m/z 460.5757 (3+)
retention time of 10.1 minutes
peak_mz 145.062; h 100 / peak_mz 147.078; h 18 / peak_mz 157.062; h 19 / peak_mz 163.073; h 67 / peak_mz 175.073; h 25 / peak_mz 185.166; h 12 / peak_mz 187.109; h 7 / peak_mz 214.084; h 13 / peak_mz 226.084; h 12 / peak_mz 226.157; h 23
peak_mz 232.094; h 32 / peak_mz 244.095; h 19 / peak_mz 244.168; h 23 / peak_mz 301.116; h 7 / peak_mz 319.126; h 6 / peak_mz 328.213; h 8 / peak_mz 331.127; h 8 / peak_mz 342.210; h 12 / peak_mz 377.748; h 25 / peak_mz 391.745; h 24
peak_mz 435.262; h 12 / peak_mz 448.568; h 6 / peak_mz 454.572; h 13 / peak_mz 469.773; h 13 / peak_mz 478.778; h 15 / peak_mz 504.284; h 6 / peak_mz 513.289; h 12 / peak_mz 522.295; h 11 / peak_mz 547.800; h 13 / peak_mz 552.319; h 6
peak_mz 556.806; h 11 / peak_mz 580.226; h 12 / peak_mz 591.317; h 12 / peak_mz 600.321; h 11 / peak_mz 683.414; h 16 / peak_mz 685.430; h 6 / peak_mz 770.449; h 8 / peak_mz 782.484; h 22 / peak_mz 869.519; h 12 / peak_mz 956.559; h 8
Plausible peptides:
1. PKSKELVSSSSSGS 99%
Modifications: none | Formula: C56H98N16O24 | Theoretical neutral mass: 1378.6940 Da | Intensity explained: 73% | Bonds covered: 7 of 13 | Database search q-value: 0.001 | Source protein: Activated RNA polymerase II transcriptional coactivator p15 (SUB1, P53999) | Location: 2-15 | Taxon: Homo sapiens | Residues the ladder does not order: P1-K2, S3-L6, G13-S14
Labelled peaks: y2-H2O 145.062, internal SS-CO 147.078, internal SS-H2O 157.062, y2 163.073, internal SS 175.073, internal VS 187.109, b2 226.157, y3-H2O 232.094, y4-H2O 319.126, b6 2+ 342.210, b7 2+ 391.745, b8 2+ 435.262, parent-H2O 3+ 454.572, b9-H2O 2+ 469.773, b9 2+ 478.778, b10-H2O 2+ 513.289, b10 2+ 522.295, b5-H2O 552.319, b11-H2O 2+ 556.806, y7-H2O 580.226, b12-H2O 2+ 600.321, b6 683.414, b7 782.484, b8 869.519

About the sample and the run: Origin (species): Homo sapiens. Conditions of this sample: strain: Karpas-1106P; material: cells (cell line); health: primary mediastinal large B-cell lymphoma; extract: HLA class-I bound peptides (W6/32 immunopurification). The peptides were not produced by a protease digestion step. The spectra come from Q Exactive, and fragmentation was by HCD.